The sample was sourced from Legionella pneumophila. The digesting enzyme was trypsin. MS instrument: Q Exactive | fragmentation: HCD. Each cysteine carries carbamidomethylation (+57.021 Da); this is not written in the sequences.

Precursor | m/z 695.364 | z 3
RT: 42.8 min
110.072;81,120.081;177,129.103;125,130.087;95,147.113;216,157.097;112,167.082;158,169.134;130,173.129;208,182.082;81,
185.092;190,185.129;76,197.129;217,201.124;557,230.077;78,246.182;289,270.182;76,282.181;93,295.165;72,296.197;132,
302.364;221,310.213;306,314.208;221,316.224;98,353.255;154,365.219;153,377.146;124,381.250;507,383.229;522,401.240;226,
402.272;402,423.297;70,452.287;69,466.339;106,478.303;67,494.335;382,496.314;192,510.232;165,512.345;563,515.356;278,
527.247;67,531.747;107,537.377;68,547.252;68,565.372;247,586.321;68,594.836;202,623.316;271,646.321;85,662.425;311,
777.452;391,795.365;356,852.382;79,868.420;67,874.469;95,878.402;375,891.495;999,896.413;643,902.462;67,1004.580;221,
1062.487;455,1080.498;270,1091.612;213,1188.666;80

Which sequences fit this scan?
#1 GSIDHLGDTPSINDFIGVVK: 99%

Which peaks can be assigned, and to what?
147.113 [y1] | 246.182 [y2] | 173.129 [y3^2] | 402.272 [y4] | 515.356 [y5] | 662.425 [y6] | 777.452 [y7] | 891.495 [y8] | 1004.580 [y9] | 1091.612 [y10] | 1188.666 [y11] | 594.836 [y11^2] | 510.232 [b5] | 623.316 [b6] | 795.365 [b8] | 896.413 [b9] | 1080.498 [b11] | 129.103 [y1-H2O] | 130.087 [y1-NH3] | 874.469 [y8-NH3] | 586.321 [y11-NH3^2] | 878.402 [b9-H2O] | 1062.487 [b11-H2O] | 531.747 [b11-H2O^2] | 868.420 [a9] | 157.097 [int(GV)] | 167.082 [int(PS-H2O)] | 185.092 [int(PS)] | 201.124 [int(SI)] | 230.077 [int(ND)] | 270.182 [int(IGV)] | 377.146 [int(NDF)] | 527.247 [int(PSIND)] | 110.072 [H immonium] | 120.081 [F immonium]